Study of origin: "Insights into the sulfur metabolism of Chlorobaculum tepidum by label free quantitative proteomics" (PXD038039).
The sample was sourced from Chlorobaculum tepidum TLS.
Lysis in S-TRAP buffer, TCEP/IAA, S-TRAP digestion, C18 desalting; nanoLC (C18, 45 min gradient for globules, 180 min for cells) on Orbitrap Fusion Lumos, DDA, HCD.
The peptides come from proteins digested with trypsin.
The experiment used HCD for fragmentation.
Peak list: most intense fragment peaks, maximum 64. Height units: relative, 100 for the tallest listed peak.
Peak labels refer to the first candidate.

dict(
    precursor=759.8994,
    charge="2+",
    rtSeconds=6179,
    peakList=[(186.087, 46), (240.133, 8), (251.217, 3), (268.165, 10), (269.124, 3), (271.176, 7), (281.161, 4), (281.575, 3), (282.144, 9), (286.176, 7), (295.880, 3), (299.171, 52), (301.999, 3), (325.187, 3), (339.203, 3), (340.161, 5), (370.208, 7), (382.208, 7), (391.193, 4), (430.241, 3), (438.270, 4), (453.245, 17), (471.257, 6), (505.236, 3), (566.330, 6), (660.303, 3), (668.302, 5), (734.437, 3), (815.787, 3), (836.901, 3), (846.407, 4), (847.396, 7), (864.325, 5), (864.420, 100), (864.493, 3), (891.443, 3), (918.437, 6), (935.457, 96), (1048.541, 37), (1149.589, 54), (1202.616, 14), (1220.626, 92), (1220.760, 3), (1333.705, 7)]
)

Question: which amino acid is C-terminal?
Arginine (R).

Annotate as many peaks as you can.
391.19 (y3), 505.24 (y4), 668.30 (y5), 864.42 (y7), 935.46 (y8), 1048.54 (y9), 1149.59 (y10), 1220.63 (y11), 1333.71 (y12), 186.09 (b2), 299.17 (b3), 370.21 (b4), 471.26 (b5), 846.41 (y7-H2O), 847.40 (y7-NH3), 918.44 (y8-NH3), 1202.62 (y11-H2O), 281.16 (b3-H2O), 282.14 (b3-NH3), 453.25 (b5-H2O), 566.33 (b6-H2O), 271.18 (a3), 268.17 (internal-APV), 286.18 (internal-IAT)

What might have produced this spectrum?
NAIATIAPVYNTDR
Conf.: 99%

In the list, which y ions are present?
y3, y4, y5, y7, y8, y9, y10, y11 and y12.

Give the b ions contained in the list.
b2, b3, b4 and b5.

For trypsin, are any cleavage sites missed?
None were missed.

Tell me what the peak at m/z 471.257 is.
m/z 471.257 corresponds to b5, i.e. the first 5 residues (NAIAT), charge 1+.